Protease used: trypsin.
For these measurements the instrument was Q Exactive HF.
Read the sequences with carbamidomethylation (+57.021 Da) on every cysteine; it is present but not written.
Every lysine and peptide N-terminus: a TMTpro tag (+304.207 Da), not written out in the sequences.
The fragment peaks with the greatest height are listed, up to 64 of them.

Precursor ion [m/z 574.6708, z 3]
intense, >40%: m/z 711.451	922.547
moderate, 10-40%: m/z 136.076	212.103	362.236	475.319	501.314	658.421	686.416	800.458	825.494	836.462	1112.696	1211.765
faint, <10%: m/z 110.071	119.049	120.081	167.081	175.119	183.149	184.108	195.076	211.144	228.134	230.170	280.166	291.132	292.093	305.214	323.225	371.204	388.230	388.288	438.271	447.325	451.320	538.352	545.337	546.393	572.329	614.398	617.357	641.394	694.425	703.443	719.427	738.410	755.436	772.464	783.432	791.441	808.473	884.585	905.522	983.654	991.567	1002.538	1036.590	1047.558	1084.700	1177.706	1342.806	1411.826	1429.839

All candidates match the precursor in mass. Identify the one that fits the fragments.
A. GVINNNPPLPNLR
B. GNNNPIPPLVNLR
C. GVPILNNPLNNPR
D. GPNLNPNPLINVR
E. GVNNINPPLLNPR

D, GPNLNPNPLINVR. Count of matched b and y ions: 2 for A, 5 for B, 2 for C, 11 for D and 2 for E.

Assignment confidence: very high, 99%
Explained peaks: y1 (175.119), y3 (388.230), y4 (501.314), y5 (614.398), y6 (711.451), y7 (825.494), y8 (922.547), y9 (1036.590), b1 (362.236), b4 (686.416), b5 (800.458), y3-NH3 (371.204), y6-NH3 (694.425), y7-NH3 (808.473), y8-NH3 (905.522), b5-NH3 (783.432), a3 (545.337), a4 (658.421), a5 (772.464), int(PL-CO) (183.149), int(PN-CO) (184.108), int(PL) (211.144), int(PN) (212.103), int(NL) (228.134), int(NPLI) (438.271), whole tag (305.214)